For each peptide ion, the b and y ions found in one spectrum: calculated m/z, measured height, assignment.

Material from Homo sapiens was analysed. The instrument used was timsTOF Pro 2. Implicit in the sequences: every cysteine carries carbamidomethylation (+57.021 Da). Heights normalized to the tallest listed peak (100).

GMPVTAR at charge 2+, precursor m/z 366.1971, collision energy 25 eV
175.119 | 4.7 (y1)
246.156 | 55.5 (y2)
347.204 | 46.1 (y3)
446.272 | 97.9 (y4)
543.325 | 100.0 (y5)

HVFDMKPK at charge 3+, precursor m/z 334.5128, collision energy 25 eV
237.135 | 100.0 (b2)
244.166 | 67.6 (y2)
384.203 | 84.3 (b3)
499.230 | 42.2 (b4)
503.301 | 80.4 (y4)
618.328 | 51.0 (y5)
765.396 | 65.7 (y6)

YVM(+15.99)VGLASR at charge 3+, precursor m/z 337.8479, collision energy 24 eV
375.202 | 100.0 (y7++)
410.174 | 61.9 (b3)
509.243 | 7.2 (b4)
749.397 | 60.4 (y7)
750.385 | 92.8 (b7)

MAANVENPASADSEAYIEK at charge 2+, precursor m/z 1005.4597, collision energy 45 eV
388.165 | 59.4 (b4)
389.239 | 65.9 (y3)
487.233 | 52.2 (b5)
552.303 | 74.7 (y4)
616.276 | 77.5 (b6)
623.340 | 100.0 (y5)
730.319 | 39.8 (b7)
827.372 | 42.0 (b8)
839.415 | 50.0 (y7)
898.409 | 14.5 (b9)
954.441 | 15.2 (y8)
1025.479 | 6.5 (y9)
1112.511 | 26.8 (y10)
1171.505 | 7.2 (b12)
1183.548 | 50.7 (y11)
1258.537 | 47.1 (b13)
1280.600 | 42.7 (y12)
1458.617 | 45.7 (b15)
1523.686 | 13.0 (y14)

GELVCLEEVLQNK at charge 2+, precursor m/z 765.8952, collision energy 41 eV
261.156 | 100.0 (y2)
601.367 | 21.1 (y5)
801.381 | 14.7 (b7)
859.452 | 13.7 (y7)
930.424 | 14.7 (b8)
972.536 | 28.9 (y8)
1132.567 | 17.8 (y9)
1142.576 | 6.1 (b10)
1384.678 | 15.2 (b12)

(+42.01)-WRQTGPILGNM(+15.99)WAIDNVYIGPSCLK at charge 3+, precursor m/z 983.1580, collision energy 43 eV
513.257 | 73.3 (b3)
614.305 | 96.0 (b4)
749.867 | 6.0 (b12++)
977.464 | 100.0 (y17++)
1034.005 | 38.7 (y18++)
1051.568 | 62.6 (b9)
1167.585 | 58.0 (y21++)
1218.109 | 84.7 (y22++)
1221.107 | 25.3 (b21++)
1282.138 | 44.7 (y23++)